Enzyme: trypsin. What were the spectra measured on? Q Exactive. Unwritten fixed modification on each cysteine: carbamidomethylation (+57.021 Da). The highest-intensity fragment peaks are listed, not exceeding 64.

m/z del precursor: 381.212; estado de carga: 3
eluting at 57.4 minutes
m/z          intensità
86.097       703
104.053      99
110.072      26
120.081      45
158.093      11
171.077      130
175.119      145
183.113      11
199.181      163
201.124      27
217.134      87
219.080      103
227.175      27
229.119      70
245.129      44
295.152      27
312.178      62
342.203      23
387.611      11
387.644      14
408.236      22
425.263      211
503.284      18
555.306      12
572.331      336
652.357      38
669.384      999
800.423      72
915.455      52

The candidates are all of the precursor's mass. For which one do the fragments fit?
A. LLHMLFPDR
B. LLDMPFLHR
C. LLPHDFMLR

LLDMPFLHR (B).

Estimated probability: 99%
Peak annotations: 86.10 -> imm. L/I, 104.05 -> imm. M, 110.07 -> imm. H, 120.08 -> imm. F, 158.09 -> y_1-17, 175.12 -> y_1, 199.18 -> a_2, 201.12 -> int LD-28, 217.13 -> int PF-28, 227.18 -> b_2, 229.12 -> int LD, 245.13 -> int PF, 295.15 -> y_2-17, 312.18 -> y_2, 342.20 -> b_3, 408.24 -> y_3-17, 425.26 -> y_3, 555.31 -> y_4-17, 572.33 -> y_4, 652.36 -> y_5-17, 669.38 -> y_5, 800.42 -> y_6, 915.46 -> y_7